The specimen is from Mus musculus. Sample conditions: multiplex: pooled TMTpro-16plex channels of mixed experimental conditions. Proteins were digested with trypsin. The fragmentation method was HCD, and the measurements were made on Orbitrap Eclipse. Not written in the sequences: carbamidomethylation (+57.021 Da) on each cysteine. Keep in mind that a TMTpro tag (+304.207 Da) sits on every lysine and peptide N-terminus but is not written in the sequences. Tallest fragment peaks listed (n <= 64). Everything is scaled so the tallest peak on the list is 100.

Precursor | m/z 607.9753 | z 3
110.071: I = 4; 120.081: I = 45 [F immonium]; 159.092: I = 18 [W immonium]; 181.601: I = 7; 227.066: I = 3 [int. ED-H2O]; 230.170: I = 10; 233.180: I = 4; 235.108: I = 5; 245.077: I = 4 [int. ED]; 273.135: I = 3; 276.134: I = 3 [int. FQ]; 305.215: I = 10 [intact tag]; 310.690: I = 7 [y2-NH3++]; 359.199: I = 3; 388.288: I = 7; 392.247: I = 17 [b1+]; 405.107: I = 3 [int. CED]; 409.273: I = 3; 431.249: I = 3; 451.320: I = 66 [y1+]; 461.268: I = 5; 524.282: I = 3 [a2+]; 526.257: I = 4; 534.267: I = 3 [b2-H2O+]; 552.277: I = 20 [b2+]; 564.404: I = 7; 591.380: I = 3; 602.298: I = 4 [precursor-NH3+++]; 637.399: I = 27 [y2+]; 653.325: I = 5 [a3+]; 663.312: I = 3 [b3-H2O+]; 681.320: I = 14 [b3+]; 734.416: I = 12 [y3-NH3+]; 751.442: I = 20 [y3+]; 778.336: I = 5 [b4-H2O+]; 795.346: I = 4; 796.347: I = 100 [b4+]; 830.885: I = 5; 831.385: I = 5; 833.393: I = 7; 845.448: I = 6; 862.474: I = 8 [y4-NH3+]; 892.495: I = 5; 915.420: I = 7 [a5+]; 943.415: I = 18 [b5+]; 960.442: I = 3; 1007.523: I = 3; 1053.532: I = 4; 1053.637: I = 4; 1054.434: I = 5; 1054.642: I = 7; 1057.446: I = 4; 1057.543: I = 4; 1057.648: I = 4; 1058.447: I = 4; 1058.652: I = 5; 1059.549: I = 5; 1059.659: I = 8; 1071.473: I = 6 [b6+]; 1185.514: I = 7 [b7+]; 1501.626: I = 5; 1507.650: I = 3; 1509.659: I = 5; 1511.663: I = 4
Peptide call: SCEDFQNWK (confident, 99%)
Modified residues: only the fixed ones
Theoretical neutral mass: 1820.9013 Da
Precursor mass error: +1.5 ppm
Intensity explained: 71%
Backbone bonds with an ion: 8 of 8
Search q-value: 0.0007